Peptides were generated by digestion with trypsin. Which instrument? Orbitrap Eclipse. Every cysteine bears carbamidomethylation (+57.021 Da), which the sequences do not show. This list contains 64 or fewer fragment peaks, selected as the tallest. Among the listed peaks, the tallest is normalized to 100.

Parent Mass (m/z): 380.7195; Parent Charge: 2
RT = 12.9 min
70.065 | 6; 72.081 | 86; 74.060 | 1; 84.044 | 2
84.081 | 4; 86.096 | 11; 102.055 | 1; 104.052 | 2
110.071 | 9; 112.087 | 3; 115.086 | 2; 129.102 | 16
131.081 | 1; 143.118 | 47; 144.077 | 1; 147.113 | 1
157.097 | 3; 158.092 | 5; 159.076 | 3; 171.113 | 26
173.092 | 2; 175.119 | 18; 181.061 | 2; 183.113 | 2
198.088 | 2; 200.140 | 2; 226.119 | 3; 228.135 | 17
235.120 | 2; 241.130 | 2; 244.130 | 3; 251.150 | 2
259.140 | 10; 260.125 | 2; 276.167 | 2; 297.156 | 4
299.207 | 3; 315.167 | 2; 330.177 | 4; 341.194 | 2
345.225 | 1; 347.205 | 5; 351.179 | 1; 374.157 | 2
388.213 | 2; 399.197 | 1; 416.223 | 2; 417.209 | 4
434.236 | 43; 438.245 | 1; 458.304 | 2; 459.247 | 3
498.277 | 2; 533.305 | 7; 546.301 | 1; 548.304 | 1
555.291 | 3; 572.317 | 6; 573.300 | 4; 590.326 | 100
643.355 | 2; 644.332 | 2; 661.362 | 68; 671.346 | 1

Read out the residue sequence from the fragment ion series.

Converting the precursor at m/z 380.7195 (2+) to neutral mass gives 759.424 Da.

From a start of water plus a proton (19.018), the y ions read from the C-terminal end:
y1 175.119: +156.101 = R
y2 276.167: +101.048 = T
y3 347.205: +71.038 = A
y4 434.236: +87.031 = S
y5 533.305: +99.069 = V
y6 590.326: +57.021 = G
y7 661.362: +71.036 = A
Gap between the last y ion and the whole peptide (MH+): 99.07 = V

b series, N-terminal end first, starting from the mass of a proton (1.007):
b2 171.113: +170.106 = a gap that fits A + V, or G + L/I (order open)
b3 228.135: +57.022 = G

VAGVSATR, calculated mass 759.424 Da, is the peptide that was matched.

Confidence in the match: 0.99
Matched peaks:
mz,ion
590.326,y6
72.081,V immonium
661.362,y7
143.118,a2
434.236,y4
171.113,b2
175.119,y1
228.135,b3
129.102,int GV-28
259.140,y2-17
533.305,y5
572.317,y6-18
347.205,y3
158.092,y1-17
417.209,y4-17
573.300,y6-17
330.177,y3-17
157.097,int GV
244.130,int GVS
112.087,R-17 immonium
159.076,int SA
226.119,int GVS-18
643.355,y7-18
315.167,int AGVS
276.167,y2
200.140,a3
644.332,y7-17
173.092,int AT
416.223,y4-18
260.125,int SAT
131.081,int SA-28
74.060,T immonium